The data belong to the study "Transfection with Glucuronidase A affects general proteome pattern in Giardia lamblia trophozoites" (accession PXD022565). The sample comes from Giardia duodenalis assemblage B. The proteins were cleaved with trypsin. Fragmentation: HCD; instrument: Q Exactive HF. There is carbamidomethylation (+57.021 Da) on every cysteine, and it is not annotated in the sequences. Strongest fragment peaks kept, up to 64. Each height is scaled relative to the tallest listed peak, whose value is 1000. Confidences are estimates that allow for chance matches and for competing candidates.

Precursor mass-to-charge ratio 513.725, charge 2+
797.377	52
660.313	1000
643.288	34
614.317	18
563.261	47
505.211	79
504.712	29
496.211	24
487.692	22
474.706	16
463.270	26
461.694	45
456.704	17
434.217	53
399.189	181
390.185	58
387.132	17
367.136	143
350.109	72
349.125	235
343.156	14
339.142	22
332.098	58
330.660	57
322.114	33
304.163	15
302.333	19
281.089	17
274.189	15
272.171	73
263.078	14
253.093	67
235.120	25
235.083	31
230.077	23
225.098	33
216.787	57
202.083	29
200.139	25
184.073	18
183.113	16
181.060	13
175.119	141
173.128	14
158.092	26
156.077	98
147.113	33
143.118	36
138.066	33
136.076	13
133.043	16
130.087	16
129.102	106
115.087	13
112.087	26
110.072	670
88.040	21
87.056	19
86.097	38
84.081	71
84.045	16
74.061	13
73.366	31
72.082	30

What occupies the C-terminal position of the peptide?
The residue is arginine (R).

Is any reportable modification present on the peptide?
No, none.

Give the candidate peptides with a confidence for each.
NDHPECVR, probability 99%

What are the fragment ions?
72.082 -> immonium V | 84.045 -> immonium E-H2O | 87.056 -> a1 | 88.040 -> immonium D | 110.072 -> immonium H | 112.087 -> immonium R-NH3 | 133.043 -> immonium C(cam) | 158.092 -> y1-NH3 | 175.119 -> y1 | 202.083 -> a2 | 225.098 -> int DH-CO | 230.077 -> b2 | 235.120 -> int HP | 253.093 -> int DH | 274.189 -> y2 | 330.660 -> y5^2 | 339.142 -> a3 | 349.125 -> b3-H2O | 350.109 -> b3-NH3 | 367.136 -> b3 | 387.132 -> int PEC | 390.185 -> y6-H2O^2 | 399.189 -> y6^2 | 434.217 -> y3 | 456.704 -> y7^2 | 505.211 -> prec-NH3^2 | 563.261 -> y4 | 643.288 -> y5-NH3 | 660.313 -> y5 | 797.377 -> y6

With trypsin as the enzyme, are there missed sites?
Missed cleavages: none.

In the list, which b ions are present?
b2 and b3.

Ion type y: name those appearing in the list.
y1, y2, y3, y4, y5, y6 and y7.

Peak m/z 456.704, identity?
m/z 456.704 is assigned as y7^2, that is, the last 7 residues (DHPECVR), charge 2+.